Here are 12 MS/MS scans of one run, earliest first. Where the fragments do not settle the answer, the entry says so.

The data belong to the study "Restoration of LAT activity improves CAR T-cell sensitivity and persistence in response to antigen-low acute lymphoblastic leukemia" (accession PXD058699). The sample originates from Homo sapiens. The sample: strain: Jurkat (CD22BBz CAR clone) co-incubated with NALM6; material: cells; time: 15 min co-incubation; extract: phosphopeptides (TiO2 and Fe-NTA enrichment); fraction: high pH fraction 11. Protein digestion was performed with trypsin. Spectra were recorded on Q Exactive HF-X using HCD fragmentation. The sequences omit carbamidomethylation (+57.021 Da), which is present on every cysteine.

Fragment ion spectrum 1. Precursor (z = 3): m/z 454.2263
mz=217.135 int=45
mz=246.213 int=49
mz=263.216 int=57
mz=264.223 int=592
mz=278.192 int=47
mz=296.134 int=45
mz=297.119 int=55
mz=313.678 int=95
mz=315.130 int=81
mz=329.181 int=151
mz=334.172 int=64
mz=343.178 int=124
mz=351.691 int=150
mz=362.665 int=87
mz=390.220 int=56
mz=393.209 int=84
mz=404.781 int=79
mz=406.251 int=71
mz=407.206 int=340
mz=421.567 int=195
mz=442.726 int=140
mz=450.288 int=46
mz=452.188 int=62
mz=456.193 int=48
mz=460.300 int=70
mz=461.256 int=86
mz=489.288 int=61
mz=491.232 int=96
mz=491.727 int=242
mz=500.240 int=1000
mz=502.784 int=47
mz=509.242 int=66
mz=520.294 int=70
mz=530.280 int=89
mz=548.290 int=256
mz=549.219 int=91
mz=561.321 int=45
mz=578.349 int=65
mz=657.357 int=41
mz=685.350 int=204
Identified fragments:
264.223	y2+
450.288	y4+
578.349	y5+
456.193	b8++
549.219	b10++
246.213	y2-H2O+
217.135	y4-NH3++
561.321	y5-NH3+
393.209	y7-NH3++
390.220	b4-H3PO4+
461.256	b5-H3PO4+
548.290	b6-H3PO4+
685.350	b7-H3PO4+
343.178	b7-H3PO4++
407.206	b8-H3PO4++
442.726	b9-H3PO4++
500.240	b10-H3PO4++
421.567	parent-H3PO4+++
296.134	int. ASH
315.130	int. QAD
452.188	int. HQAD
Best hit: R(+6.02)SAS(+79.97)ASHQADIK(+4.03) 0.50; alternatively R(+6.02)S(+79.97)ASASHQADIK(+4.03) 0.30; alternatively R(+6.02)SASAS(+79.97)HQADIK(+4.03) 0.20
The doubt is over which residue is modified.
Protein: Delta(14)-sterol reductase LBR (LBR, Q14739)
Position in protein: 96-107
Measured neutral mass: 1359.657 Da

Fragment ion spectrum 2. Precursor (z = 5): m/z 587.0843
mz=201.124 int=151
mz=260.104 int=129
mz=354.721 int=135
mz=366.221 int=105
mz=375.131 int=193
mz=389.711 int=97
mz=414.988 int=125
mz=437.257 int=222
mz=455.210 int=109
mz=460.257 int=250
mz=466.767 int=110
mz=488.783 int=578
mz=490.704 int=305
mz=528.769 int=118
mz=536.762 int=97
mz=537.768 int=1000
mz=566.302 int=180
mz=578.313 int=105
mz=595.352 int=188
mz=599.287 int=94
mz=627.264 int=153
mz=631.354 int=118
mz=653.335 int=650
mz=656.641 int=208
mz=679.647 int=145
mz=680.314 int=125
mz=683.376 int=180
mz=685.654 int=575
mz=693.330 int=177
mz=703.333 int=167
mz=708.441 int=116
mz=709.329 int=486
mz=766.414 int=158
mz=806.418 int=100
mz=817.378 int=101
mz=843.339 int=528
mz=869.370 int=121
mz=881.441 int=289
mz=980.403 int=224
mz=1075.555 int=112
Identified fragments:
455.210	y3+
627.264	y5+
843.339	y7+
980.403	y8+
490.704	y8++
817.378	y15++
599.287	y16+++
656.641	y18+++
685.654	y19+++
709.329	y20+++
693.330	b7+
806.418	b8+
595.352	b7-H3PO4+
708.441	b8-H3PO4+
354.721	b8-H3PO4++
Best hit: AK(+4.03)S(+79.97)PAPGLASGDR(+6.02)PPSVSSVHSEGDCNR(+6.02) 0.90
Elemental formula: C103[13C]12H184[2H]4N39O46PS
Precursor error: +5.7 ppm
Share of listed intensity explained: 39%
Protein: Nuclear receptor corepressor 2 (NCOR2, Q9Y618)
Position in protein: 2411-2438
Measured neutral mass: 2930.385 Da

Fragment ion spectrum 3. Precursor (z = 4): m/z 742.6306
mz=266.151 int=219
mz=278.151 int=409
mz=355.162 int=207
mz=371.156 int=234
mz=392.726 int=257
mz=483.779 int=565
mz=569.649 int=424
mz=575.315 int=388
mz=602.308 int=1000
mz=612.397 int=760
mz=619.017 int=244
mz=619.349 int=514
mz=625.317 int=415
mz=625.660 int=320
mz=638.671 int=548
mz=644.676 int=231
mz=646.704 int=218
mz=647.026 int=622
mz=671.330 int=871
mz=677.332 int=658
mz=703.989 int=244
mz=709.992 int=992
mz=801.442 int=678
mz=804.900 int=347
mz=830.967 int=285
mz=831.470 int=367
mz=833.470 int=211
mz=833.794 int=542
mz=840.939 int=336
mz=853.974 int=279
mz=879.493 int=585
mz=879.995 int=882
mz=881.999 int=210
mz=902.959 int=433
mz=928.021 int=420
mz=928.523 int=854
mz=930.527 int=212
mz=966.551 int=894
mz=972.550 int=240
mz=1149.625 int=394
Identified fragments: no ion series assigned
Best hit: none found
Measured neutral mass: 2966.493 Da

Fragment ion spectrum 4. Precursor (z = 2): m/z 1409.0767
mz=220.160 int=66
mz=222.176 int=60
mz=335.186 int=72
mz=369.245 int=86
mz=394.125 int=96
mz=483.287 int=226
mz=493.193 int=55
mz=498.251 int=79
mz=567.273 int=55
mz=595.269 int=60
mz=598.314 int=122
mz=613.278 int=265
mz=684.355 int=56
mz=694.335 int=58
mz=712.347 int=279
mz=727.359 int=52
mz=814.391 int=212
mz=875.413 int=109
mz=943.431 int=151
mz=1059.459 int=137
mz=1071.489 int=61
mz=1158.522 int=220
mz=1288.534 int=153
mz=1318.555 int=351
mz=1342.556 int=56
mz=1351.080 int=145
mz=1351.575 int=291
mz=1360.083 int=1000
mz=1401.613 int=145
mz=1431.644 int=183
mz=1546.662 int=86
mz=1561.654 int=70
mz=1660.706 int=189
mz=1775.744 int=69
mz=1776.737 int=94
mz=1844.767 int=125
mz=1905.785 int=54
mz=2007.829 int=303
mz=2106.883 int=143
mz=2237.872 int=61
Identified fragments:
222.176	y2+
369.245	y3+
483.287	y4+
598.314	y5+
727.359	y6+
814.391	y7+
943.431	y8+
1071.489	y9+
1158.522	y10+
1318.555	y11+
1431.644	y12+
1546.662	y13+
1660.706	y14+
1775.744	y15+
220.160	b2+
335.186	b3+
498.251	b4+
613.278	b5+
712.347	b6+
875.413	b7+
1844.767	y16-H3PO4+
2007.829	y17-H3PO4+
2106.883	y18-H3PO4+
595.269	b5-H2O+
694.335	b6-H2O+
1059.459	b9-H3PO4+
1288.534	b11-H3PO4+
1401.613	b12-H3PO4+
1561.654	b13-H3PO4+
1776.737	b15-H3PO4+
1905.785	b16-H3PO4+
684.355	a6+
1360.083	parent-H3PO4++
394.125	int. DYD
493.193	int. DYDV
Best hit: SK(+4.03)DYDVYS(+79.97)DNDICSQESEDNFAK(+4.03) 0.99
Elemental formula: C113H158[2H]8N29O51PS
Precursor error: +5.0 ppm
Share of listed intensity explained: 90%
Protein: Zinc finger CCCH domain-containing protein 8 (ZC3H8, Q8N5P1)
Position in protein: 70-92
Measured neutral mass: 2816.139 Da

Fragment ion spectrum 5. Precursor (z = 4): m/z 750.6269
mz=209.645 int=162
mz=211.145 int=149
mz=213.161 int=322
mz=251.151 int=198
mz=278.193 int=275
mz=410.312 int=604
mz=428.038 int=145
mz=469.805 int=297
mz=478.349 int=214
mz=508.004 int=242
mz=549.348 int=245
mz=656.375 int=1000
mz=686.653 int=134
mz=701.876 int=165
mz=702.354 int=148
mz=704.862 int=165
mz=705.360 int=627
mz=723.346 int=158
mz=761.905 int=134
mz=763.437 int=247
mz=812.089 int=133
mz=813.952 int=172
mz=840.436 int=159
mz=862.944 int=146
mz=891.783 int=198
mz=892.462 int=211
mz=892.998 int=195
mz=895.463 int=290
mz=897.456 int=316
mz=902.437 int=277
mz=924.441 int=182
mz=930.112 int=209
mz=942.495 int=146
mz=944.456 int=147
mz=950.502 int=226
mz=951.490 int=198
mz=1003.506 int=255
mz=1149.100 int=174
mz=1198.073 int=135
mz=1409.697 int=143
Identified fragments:
410.312	y3+
1409.697	y11+
705.360	y11++
761.905	y12++
862.944	y14++
891.783	y23+++
213.161	b2+
840.436	b8+
1003.506	b9+
656.375	y11-H3PO4++
763.437	y13-H3PO4++
813.952	y14-H3PO4++
892.998	y16-H3PO4++
892.462	b17-NH3++
211.145	int. LP
Best hit: VINAAHSFYNGTTTLPISDEDR(+6.02)T(+79.97)PR(+6.02)K(+4.03) 0.80; alternatively VINAAHSFYNGTTTLPIS(+79.97)DEDR(+6.02)TPR(+6.02)K(+4.03) 0.10
The doubt is over which residue is modified.
Protein: GMP synthase [glutamine-hydrolyzing] (GMPS, P49915)
Position in protein: 296-321
Measured neutral mass: 2998.478 Da

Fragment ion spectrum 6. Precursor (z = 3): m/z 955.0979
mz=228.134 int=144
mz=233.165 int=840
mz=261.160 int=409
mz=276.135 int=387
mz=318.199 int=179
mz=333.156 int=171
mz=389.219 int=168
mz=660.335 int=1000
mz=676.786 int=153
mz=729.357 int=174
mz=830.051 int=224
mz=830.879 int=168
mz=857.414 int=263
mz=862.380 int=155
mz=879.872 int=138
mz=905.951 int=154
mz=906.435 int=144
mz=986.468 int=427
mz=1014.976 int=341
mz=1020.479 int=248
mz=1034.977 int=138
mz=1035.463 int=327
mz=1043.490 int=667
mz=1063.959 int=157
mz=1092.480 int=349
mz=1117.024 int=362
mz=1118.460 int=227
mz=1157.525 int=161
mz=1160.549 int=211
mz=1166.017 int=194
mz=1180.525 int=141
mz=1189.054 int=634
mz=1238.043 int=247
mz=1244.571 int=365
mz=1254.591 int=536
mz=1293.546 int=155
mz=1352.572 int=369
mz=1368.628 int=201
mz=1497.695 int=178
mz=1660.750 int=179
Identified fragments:
318.199	y2+
660.335	y5+
1118.460	y8+
1352.572	y10+
676.786	y10++
879.872	y13++
1035.463	y16++
1063.959	y17++
1092.480	y18++
1166.017	y19++
1238.043	y21++
261.160	b2+
389.219	b3+
729.357	y6-H3PO4+
857.414	y7-H3PO4+
1020.479	y8-H3PO4+
1157.525	y9-H3PO4+
1254.591	y10-H3PO4+
1368.628	y11-H3PO4+
1497.695	y12-H3PO4+
1660.750	y13-H3PO4+
830.879	y13-H3PO4++
986.468	y16-H3PO4++
1014.976	y17-H3PO4++
1043.490	y18-H3PO4++
1117.024	y19-H3PO4++
1160.549	y20-H3PO4++
1189.054	y21-H3PO4++
1293.546	y22-NH3++
233.165	a2+
276.135	int. FQ
333.156	int. FQG
Best hit: IFQGSFGGPTLYENPHYQS(+79.97)PNMHR(+6.02) 0.99
Elemental formula: C119[13C]6H178N35O39PS
Precursor error: +1.3 ppm
Share of listed intensity explained: 87%
Protein: Ribosome biogenesis protein BRX1 homolog (BRIX1, Q8TDN6)
Position in protein: 243-266
Measured neutral mass: 2862.272 Da

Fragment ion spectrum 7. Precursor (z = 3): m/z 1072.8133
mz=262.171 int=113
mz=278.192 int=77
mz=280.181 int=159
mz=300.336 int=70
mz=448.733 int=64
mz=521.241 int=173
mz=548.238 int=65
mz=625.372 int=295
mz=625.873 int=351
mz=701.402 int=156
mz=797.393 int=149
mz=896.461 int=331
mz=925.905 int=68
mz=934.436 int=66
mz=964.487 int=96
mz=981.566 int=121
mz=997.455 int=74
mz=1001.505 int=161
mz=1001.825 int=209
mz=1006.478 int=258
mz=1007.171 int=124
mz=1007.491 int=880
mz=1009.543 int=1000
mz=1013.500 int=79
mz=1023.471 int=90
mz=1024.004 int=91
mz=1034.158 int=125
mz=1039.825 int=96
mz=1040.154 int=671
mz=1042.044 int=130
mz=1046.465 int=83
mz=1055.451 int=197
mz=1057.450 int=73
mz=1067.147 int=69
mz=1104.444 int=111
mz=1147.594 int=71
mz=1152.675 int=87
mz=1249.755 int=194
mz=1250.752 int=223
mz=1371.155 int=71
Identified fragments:
280.181	y2+
1104.444	y17++
521.241	b4+
797.393	b6+
896.461	b7+
448.733	b7++
1009.543	b8+
262.171	y2-H2O+
1055.451	y17-H3PO4++
1042.044	b17-H2O++
1040.154	parent-H3PO4+++
1067.147	parent-NH3+++
Best hit: R(+6.02)ENDLYVLPPLQEEEK(+4.03)HS(+79.97)S(+79.97)EEEDEK(+4.03) 0.60
Measured neutral mass: 3215.418 Da

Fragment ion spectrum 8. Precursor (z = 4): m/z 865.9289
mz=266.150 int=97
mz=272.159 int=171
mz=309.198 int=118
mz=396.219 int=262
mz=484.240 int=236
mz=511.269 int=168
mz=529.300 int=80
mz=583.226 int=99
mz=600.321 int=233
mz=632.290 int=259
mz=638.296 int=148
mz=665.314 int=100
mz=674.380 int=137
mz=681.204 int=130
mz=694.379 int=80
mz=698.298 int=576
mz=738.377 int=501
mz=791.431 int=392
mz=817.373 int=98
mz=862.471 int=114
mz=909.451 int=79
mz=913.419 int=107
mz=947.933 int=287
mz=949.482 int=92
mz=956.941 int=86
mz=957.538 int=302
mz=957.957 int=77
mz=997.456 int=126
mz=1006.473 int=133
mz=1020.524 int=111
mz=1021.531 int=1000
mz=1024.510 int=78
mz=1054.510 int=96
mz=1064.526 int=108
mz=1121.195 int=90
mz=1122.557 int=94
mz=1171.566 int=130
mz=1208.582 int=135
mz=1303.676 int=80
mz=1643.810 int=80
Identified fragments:
738.377	y7+
1021.531	y10+
511.269	y10++
698.298	b6+
913.419	b17++
956.941	b18++
638.296	b18+++
1006.473	b19++
674.380	y7-CH4SO+
957.538	y10-CH4SO+
600.321	b6-H3PO4+
1064.526	b10-NH3+
947.933	b18-H2O++
997.456	b19-H2O++
1054.510	b20-NH3++
Best hit: R(+6.02)VS(+79.97)GPDPK(+4.03)PGSNCSPAQSVLSEVPSVPTNGM(+15.99)AK(+4.03) 0.60
Measured neutral mass: 3459.686 Da

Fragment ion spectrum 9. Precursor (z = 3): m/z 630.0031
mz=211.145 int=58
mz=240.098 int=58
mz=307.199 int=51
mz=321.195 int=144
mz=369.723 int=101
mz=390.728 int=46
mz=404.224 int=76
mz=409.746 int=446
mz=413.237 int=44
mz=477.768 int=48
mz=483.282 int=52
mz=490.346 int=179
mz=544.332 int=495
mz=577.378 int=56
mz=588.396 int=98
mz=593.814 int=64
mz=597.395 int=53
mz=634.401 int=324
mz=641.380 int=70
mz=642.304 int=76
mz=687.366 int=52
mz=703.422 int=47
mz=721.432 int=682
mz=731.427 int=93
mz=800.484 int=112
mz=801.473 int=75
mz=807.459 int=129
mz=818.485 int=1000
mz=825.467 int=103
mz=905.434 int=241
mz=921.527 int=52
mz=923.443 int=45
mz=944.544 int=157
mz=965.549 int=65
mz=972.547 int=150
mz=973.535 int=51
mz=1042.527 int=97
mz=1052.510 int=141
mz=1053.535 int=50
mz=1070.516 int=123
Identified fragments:
490.346	y4+
577.378	y5+
634.401	y6+
721.432	y7+
818.485	y8+
409.746	y8++
965.549	y9+
483.282	y9++
642.304	b6+
923.443	b9+
1070.516	b10+
703.422	y7-H2O+
544.332	b6-H3PO4+
641.380	b7-H3PO4+
321.195	b7-H3PO4++
369.723	b8-H3PO4++
825.467	b9-H3PO4+
905.434	b9-H2O+
413.237	b9-H3PO4++
972.547	b10-H3PO4+
1052.510	b10-H2O+
1042.527	a10+
Best hit: GALR(+6.02)AS(+79.97)PPSFPSGSPVLR(+6.02) 0.99
Elemental formula: C68[13C]12H131N24O26P
Precursor error: +3.6 ppm
Share of listed intensity explained: 78%
Protein: Protein FAM117A (FAM117A, Q9C073)
Position in protein: 188-205
Measured neutral mass: 1886.987 Da

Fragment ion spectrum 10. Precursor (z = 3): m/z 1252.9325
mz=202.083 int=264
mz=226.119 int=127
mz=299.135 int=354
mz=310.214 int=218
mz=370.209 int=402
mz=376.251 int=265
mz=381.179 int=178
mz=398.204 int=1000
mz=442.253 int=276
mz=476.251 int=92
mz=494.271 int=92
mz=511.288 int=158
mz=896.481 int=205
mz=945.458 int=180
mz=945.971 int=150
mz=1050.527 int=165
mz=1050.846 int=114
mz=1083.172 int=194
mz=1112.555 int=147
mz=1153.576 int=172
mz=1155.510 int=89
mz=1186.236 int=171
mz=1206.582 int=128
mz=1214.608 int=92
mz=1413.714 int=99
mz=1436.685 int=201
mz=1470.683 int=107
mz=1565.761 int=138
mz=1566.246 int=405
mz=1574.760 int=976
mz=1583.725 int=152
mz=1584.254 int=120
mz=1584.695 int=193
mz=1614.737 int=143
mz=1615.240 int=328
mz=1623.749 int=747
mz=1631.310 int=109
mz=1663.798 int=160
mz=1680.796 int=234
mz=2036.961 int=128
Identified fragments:
442.253	y3+
1206.582	y10+
1436.685	y12+
1663.798	y15+
2036.961	y18+
1623.749	y29++
202.083	b2+
299.135	b3+
398.204	b4+
511.288	b5+
1574.760	y29-H3PO4++
1614.737	y29-H2O++
1615.240	y29-NH3++
1631.310	y30-H3PO4++
381.179	b4-NH3+
370.209	a4+
310.214	int. PVI
476.251	int. QSLF
Best hit: SNPVIPISSSNHSAR(+6.02)S(+79.97)PFEGAVTESQSLFSDNFR(+6.02) 0.40; alternatively SNPVIPIS(+79.97)SSNHSAR(+6.02)SPFEGAVTESQSLFSDNFR(+6.02) 0.15; alternatively SNPVIPISS(+79.97)SNHSAR(+6.02)SPFEGAVTESQSLFSDNFR(+6.02) 0.10; alternatively SNPVIPISSS(+79.97)NHSAR(+6.02)SPFEGAVTESQSLFSDNFR(+6.02) 0.10
The doubt is over which residue is modified.
Measured neutral mass: 3755.776 Da

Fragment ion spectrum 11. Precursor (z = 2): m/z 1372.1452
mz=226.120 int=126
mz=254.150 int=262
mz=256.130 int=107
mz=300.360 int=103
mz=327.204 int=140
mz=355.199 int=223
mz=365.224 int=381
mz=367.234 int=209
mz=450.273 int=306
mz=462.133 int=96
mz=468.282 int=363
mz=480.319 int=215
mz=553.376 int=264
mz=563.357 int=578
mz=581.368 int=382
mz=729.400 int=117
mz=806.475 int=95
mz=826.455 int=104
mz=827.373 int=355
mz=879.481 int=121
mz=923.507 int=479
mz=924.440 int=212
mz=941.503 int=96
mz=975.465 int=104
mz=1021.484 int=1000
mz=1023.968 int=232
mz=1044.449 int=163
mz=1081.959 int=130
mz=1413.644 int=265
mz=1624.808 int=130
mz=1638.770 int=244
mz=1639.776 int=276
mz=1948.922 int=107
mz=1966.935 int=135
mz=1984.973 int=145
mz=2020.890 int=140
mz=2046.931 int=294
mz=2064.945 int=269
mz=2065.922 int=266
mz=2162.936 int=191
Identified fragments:
365.224	y3+
827.373	y7+
924.440	y8+
1021.484	y9+
1081.959	y22++
256.130	b3+
355.199	b4+
468.282	b5+
581.368	b6+
806.475	b9+
729.400	y7-H3PO4+
826.455	y8-H3PO4+
923.507	y9-H3PO4+
2064.945	y22-H3PO4+
450.273	b5-H2O+
563.357	b6-H2O+
1624.808	b19-H3PO4+
327.204	a4+
553.376	a6+
226.120	int. PGA
254.150	int. PGV
367.234	int. PGVL
480.319	int. PGVLL
Best hit: TPGVLLPGAGGAAGFGMTS(+79.97)PPPPTS(+79.97)PSR(+6.02) 0.80; alternatively TPGVLLPGAGGAAGFGMT(+79.97)SPPPPTS(+79.97)PSR(+6.02) 0.05
The doubt is over which residue is modified.
Measured neutral mass: 2742.276 Da

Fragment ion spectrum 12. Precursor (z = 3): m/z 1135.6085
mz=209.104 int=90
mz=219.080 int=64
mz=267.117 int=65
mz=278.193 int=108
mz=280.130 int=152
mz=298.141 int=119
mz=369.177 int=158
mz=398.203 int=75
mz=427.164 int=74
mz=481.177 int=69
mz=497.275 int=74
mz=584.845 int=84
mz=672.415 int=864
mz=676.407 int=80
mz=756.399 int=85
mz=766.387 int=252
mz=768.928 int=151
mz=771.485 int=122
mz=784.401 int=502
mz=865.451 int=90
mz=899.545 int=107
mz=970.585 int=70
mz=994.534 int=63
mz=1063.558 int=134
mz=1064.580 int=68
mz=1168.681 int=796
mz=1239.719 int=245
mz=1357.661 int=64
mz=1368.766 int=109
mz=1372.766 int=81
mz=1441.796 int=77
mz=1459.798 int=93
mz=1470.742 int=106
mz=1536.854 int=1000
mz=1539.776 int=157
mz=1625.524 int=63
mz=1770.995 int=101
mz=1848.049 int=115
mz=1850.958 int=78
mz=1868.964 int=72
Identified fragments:
278.193	y2+
672.415	y6+
771.485	y7+
899.545	y8+
970.585	y9+
1168.681	y11+
584.845	y11++
1239.719	y12+
1368.766	y13+
1536.854	y15+
768.928	y15++
1848.049	y18+
209.104	b2+
784.401	b7+
994.534	b9+
1357.661	b12+
1470.742	b13+
1868.964	b17+
766.387	b7-H2O+
1063.558	b10-H3PO4+
1372.766	b13-H3PO4+
1459.798	b14-H3PO4+
1539.776	b14-H2O+
1770.995	b17-H3PO4+
1850.958	b17-H2O+
280.130	int. PAE-H2O
298.141	int. PAE
369.177	int. PAEA
398.203	int. PTAQ
497.275	int. PTAQV
Best hit: HAPTYTIPLS(+79.97)PVLSPTLPAEAPTAQVPPSLPR(+6.02) 0.99
Elemental formula: C147[13C]6H245N38O47P
Precursor error: +4.4 ppm
Share of listed intensity explained: 89%
Protein: mRNA-decapping enzyme 1A (DCP1A, Q9NPI6)
Position in protein: 306-337
Measured neutral mass: 3403.804 Da